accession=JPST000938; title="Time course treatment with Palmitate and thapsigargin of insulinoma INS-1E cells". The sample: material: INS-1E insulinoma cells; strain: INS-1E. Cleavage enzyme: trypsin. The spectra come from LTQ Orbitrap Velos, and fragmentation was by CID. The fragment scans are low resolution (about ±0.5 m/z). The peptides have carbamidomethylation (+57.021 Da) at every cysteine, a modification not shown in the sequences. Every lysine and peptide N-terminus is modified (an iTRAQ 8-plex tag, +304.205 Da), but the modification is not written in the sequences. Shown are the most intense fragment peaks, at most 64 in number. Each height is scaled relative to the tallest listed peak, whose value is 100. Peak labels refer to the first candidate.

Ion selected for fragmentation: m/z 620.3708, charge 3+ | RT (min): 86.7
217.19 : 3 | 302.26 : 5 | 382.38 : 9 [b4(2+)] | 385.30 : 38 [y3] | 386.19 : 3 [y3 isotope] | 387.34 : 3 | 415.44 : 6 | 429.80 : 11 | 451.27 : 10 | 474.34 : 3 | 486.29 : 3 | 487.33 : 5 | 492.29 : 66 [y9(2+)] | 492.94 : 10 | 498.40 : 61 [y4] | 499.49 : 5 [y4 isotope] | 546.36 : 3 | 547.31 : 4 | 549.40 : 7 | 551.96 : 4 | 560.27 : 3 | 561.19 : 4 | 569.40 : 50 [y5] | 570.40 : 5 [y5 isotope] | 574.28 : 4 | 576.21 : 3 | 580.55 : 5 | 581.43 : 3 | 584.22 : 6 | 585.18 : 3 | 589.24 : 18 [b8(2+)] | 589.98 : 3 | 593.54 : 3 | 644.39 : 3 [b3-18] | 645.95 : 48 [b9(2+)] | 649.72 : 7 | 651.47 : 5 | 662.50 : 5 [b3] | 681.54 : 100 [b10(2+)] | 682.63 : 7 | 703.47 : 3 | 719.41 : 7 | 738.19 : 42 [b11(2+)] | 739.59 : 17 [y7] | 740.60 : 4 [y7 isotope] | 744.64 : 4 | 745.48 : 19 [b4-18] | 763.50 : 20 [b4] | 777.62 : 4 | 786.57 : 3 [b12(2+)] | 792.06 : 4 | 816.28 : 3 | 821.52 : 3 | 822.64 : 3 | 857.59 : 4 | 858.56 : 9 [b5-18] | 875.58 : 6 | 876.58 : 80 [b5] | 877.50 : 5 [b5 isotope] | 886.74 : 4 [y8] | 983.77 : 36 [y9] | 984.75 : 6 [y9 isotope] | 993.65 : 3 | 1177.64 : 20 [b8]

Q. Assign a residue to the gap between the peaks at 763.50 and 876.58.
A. Gap 113.08: leucine or isoleucine (L/I), residue mass 113.08.

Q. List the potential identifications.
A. {"DLETLPFGIALPIR": "99%"}

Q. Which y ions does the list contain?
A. y3, y4, y5, y7, y8 and y9.

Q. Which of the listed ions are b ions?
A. b3, b4, b5, b8, b9, b10, b11 and b12.